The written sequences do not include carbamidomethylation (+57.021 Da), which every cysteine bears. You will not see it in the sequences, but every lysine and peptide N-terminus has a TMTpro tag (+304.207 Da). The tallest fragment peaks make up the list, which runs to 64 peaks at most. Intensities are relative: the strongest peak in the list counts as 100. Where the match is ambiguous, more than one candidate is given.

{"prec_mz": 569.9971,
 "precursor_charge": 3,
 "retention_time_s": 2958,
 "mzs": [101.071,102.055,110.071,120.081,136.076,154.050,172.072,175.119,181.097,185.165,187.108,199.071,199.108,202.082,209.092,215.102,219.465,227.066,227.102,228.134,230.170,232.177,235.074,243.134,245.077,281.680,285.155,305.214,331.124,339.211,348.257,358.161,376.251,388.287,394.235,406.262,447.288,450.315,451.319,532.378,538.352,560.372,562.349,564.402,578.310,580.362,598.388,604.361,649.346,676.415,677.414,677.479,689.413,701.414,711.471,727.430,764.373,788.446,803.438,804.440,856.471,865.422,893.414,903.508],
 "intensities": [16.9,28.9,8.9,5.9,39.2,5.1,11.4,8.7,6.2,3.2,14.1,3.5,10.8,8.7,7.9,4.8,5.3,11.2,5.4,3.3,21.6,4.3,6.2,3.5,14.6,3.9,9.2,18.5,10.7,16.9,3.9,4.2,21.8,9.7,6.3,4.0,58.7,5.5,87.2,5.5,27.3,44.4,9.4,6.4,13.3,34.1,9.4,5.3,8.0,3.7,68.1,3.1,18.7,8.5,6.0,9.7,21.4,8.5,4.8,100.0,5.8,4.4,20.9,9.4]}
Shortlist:
  AAIEDVQPEK (near certain)
Molecular formula: C63[13C]14H128N14[15N]4O24
Error: -0.3 ppm
Explained intensity: 66%
Backbone bonds with an ion: 9 of 9
Neutral mass: 1706.969 Da
Residues whose order the peaks leave open: none
Assignments: y1 +K at 451.319; y2 +E at 580.362; y3 +P at 677.414; y3++ at 339.211; b1 +A at 376.251; b2 +A at 447.288; b3 +I at 560.372; b4 +E at 689.413; b5 +D at 804.440; b6 +V at 903.508; y2-H2O at 562.349; y2-H2O++ at 281.680; y4-NH3 at 788.446; y4-H2O++ at 394.235; a1 at 348.257; a3 at 532.378; int. DV-CO at 187.108; int. PE-CO at 199.108; int. PE-H2O at 209.092; int. DV at 215.102; int. ED-H2O at 227.066; int. PE at 227.102; int. VQ at 228.134; int. IE at 243.134; int. ED at 245.077; int. IED at 358.161; immonium Q at 101.071; immonium E at 102.055; tag ion at 305.214
Likely also present: TGDADELYSK/3 at m/z 569.64, with y2 at 538.352; b3 at 578.310; b4 at 649.346; y3 at 701.414; b5 at 764.373; b6 at 893.414

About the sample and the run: Sample species: Arabidopsis thaliana. The sample: material: seedlings; medium: MS solid medium. The sample was digested using trypsin. Tandem mass spectra were obtained on Q Exactive HF by means of HCD fragmentation.